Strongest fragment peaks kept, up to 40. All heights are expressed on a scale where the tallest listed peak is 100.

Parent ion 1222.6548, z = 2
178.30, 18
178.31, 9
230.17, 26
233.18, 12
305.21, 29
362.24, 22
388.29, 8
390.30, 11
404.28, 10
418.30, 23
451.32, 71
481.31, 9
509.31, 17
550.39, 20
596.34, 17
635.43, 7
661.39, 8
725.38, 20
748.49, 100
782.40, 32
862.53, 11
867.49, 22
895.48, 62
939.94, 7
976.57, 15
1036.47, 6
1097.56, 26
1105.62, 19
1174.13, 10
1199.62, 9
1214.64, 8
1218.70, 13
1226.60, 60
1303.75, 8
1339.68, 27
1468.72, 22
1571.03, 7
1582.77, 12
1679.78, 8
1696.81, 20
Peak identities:
y1 451.32
y2 550.39
y4 748.49
y5 862.53
y6 976.57
y7 1105.62
y8 1218.70
b1 362.24
b2 509.31
b3 596.34
b4 725.38
b5 782.40
b6 895.48
b7 1097.56
b8 1226.60
b9 1339.68
b10 1468.72
b11 1582.77
b12 1696.81
b12-NH3 1679.78
a2 481.31
a6 867.49
intact tag 305.21
Ranking:
1. [TMTpro]-GFSEGLW[Oxidation]EIENNPTVK[TMTpro] [0.90]
Modified residues: a TMTpro tag on the N-terminus, oxidation on W7 and a TMTpro tag on K16; Backbone bonds with an ion: 14 of 15; Organism: Mus musculus; Neutral mass: 2443.295 Da

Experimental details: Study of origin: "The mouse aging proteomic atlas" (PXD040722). Sampled organism(s): Mus musculus. Sample conditions: strain: C57BL/6J; genotype: wild type; mixed in run: ages 6, 15, 24 and 30 months. Digestion enzyme: trypsin. Instrument used: Orbitrap Fusion Lumos.